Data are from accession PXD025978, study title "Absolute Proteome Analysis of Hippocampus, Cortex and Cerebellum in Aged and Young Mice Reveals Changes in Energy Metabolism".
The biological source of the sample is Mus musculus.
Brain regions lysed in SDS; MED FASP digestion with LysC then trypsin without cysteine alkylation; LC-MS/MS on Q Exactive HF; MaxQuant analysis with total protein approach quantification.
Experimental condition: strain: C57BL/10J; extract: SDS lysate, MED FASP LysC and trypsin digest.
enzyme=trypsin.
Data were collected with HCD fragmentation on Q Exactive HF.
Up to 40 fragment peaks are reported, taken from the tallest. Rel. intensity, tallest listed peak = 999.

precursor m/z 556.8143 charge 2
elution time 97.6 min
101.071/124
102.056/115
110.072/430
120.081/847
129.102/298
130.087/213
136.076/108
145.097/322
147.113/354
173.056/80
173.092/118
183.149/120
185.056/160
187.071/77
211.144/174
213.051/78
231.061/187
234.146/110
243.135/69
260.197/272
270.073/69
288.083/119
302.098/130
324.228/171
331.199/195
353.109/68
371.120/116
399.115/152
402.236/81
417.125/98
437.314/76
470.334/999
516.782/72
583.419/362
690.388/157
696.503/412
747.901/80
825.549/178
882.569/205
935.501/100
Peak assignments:
147.11	y(1) +K
260.20	y(2) +L
470.33	y(4) +PI
583.42	y(5) +L
696.50	y(6) +L
825.55	y(7) +E
882.57	y(8) +G
231.06	b(2) +DN(+0.98)
288.08	b(3) +G
417.13	b(4) +E
129.10	y(1)-H2O
130.09	y(1)-NH3
213.05	b(2)-H2O
270.07	b(3)-H2O
399.12	b(4)-H2O
173.06	N(+0.98)G internal
183.15	LP-CO internal
187.07	GE internal
211.14	LP internal
243.14	EL internal
302.10	N(+0.98)GE internal
324.23	LLP internal
437.31	LLPI internal
102.06	Imm-E
Peptide call: DN(+0.98)GELLPILK
Estimated confidence: 0.98
Close rivals: none close
Formula: C50H85N11O17
Calculated monoisotopic mass: 1111.6125 Da
Intensity explained: 62%
Source protein: Glutaredoxin-3 (Glrx3, Q9CQM9)
Position in protein: 325-334
Species: Mus musculus